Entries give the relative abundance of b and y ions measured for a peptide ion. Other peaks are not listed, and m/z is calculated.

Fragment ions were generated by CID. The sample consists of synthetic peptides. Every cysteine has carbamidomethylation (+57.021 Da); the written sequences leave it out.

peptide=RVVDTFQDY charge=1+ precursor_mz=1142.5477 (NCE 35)
355.25 2 b3
470.27 41 b4
571.32 2 b5
718.39 3 b6
846.45 6 b7
961.47 100 b8

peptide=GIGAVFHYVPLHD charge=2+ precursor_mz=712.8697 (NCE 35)
228.13 1 b3
271.10 21 y2
299.17 3 b4
384.19 3 y3
398.24 3 b5
440.72 3 y7²⁺
481.24 64 y4
514.25 4 y8²⁺
521.28 2 b10²⁺
545.31 3 b6
563.79 5 y9²⁺
577.82 3 b11²⁺
580.31 13 y5
599.31 6 y10²⁺
627.82 11 y11²⁺
646.35 29 b12²⁺
682.37 14 b7
684.36 20 y12²⁺
743.37 11 y6
845.43 17 b8
880.43 21 y7
944.50 100 b9
1027.50 23 y8
1041.55 3 b10
1126.57 8 y9
1154.64 42 b11
1254.63 3 y11

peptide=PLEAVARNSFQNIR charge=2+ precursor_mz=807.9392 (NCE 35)
288.20 3 y2
340.19 10 b3
402.25 2 y3
411.22 13 b4
510.29 6 b5
517.78 2 y8²⁺
530.30 5 y4
543.29 2 b10²⁺
553.30 3 y9²⁺
581.33 2 b6
602.83 4 y10²⁺
607.32 4 b11²⁺
638.35 100 y11²⁺
664.34 13 b12²⁺
677.37 11 y5
702.87 4 y12²⁺
720.88 7 b13²⁺
737.43 12 b7
759.41 6 y13²⁺
764.40 21 y6
851.47 8 b8
878.45 30 y7
938.51 6 b9
1085.57 12 b10
1105.59 2 y9
1213.63 10 b11
1327.68 11 b12
1440.76 16 b13

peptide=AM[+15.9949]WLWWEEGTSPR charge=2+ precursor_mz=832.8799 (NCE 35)
272.17 15 y2
359.20 32 y3
405.16 28 b3
460.25 10 y4
481.22 3 y8²⁺
517.27 42 y5
518.24 44 b4
630.80 3 y10²⁺
646.32 32 y6
704.32 55 b5
723.84 10 y11²⁺
775.36 48 y7
797.36 13 y12²⁺
890.40 27 b6
961.44 97 y8
1019.44 15 b7
1147.52 100 y9
1148.49 75 b8
1205.51 7 b9
1260.60 17 y10
1306.56 27 b10
1393.59 13 b11
1446.68 24 y11
1490.64 3 b12

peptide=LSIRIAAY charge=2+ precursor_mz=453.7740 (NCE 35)
182.08 66 y1
201.12 10 b2
253.12 47 y2
314.21 1 b3
324.16 3 y3
327.72 2 b6²⁺
353.72 2 y6²⁺
363.24 12 b7²⁺
397.23 1 y7²⁺
437.24 7 y4
470.31 9 b4
583.39 10 b5
593.34 10 y5
654.43 66 b6
706.42 28 y6
725.47 100 b7
793.46 9 y7

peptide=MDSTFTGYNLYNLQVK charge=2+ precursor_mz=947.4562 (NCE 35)
334.11 2 b3
374.24 18 y3
435.15 2 b4
487.32 17 y4
496.28 2 y8²⁺
582.22 16 b5
601.37 49 y5
656.85 4 y11²⁺
683.27 11 b6
730.38 5 y12²⁺
740.29 5 b7
764.43 62 y6
780.91 8 y13²⁺
877.51 35 y7
881.94 4 y15²⁺
903.36 20 b8
991.56 87 y8
1017.40 13 b9
1130.48 22 b10
1154.62 37 y9
1211.64 96 y10
1293.55 15 b11
1312.69 100 y11
1407.59 10 b12
1459.76 20 y12
1520.67 18 b13
1560.81 2 y13
1647.84 1 y14
1648.73 9 b14
1747.80 13 b15

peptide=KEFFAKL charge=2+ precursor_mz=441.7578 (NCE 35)
132.10 12 y1
239.65 24 y4²⁺
258.14 12 b2
260.20 21 y2
331.23 12 y3
376.21 15 b6²⁺
377.71 3 y6²⁺
405.21 15 b3
478.30 15 y4
552.28 12 b4
623.32 100 b5
625.37 71 y5
751.41 50 b6
754.41 100 y6

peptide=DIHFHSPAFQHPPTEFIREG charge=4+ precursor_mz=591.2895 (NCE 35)
229.12 2 b2
311.17 4 y5²⁺
325.66 6 b5²⁺
361.18 2 y3
366.18 7 b3
369.17 13 b6²⁺
394.87 1 y10³⁺
417.70 1 b7²⁺
426.22 1 y7²⁺
439.88 2 b11³⁺
453.22 6 b8²⁺
474.27 6 y4
486.58 3 y12³⁺
504.58 2 b13³⁺
510.26 2 y13³⁺
513.25 4 b4
523.27 100 y9²⁺
526.75 5 b9²⁺
538.26 3 b14³⁺
542.61 96 y14³⁺
571.62 17 y15³⁺
581.27 8 b15³⁺
617.30 2 y16³⁺
621.34 7 y5
630.30 1 b16³⁺
650.30 46 b5
655.83 4 y11²⁺
659.31 26 b11²⁺
666.33 22 y17³⁺
667.99 3 b17³⁺
707.84 5 b12²⁺
712.01 57 y18³⁺
720.03 4 b18³⁺
729.36 23 y12²⁺
737.34 19 b6
750.38 4 y6
756.36 2 b13²⁺
764.88 16 y13²⁺
806.89 1 b14²⁺
813.41 60 y14²⁺
851.43 3 y7
856.92 8 y15²⁺
871.41 3 b15²⁺
925.45 4 y16²⁺
944.94 1 b16²⁺
948.48 7 y8
1045.53 7 y9
1180.55 3 b10
1182.59 1 y10

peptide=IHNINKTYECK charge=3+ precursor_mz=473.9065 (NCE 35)
251.15 40 b2
300.13 3 y4²⁺
307.14 22 y2
350.65 11 y5²⁺
360.71 4 b6²⁺
365.19 8 b3
411.24 9 b7²⁺
414.70 4 y6²⁺
436.19 100 y3
478.28 4 b4
492.77 3 b8²⁺
528.26 9 y8²⁺
557.29 14 b9²⁺
585.28 92 y9²⁺
592.32 9 b5
599.25 30 y4
637.30 5 b10²⁺
653.81 42 y10²⁺
700.30 22 y5
720.42 17 b6
828.39 2 y6
942.43 3 y7

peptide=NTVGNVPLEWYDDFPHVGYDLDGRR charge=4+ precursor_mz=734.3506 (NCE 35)
216.10 1 b2
315.17 4 b3
388.24 2 y3
476.24 1 y8²⁺
477.91 3 y12³⁺
486.23 2 b5
554.59 1 y14³⁺
585.30 7 b6
608.95 6 y15³⁺
642.83 7 y11²⁺
670.97 13 y16³⁺
713.99 4 y17³⁺
716.36 13 y12²⁺
773.87 6 y13²⁺
784.03 100 y19³⁺
795.44 2 b8
817.06 13 y20³⁺
831.39 23 y14²⁺
855.07 9 y21³⁺
907.10 74 y23³⁺
912.92 23 y15²⁺
924.48 2 b9
992.47 1 b17²⁺
1005.96 18 y16²⁺
1070.48 8 y17²⁺
1110.56 2 b10
1127.02 2 y18²⁺
1175.55 19 y19²⁺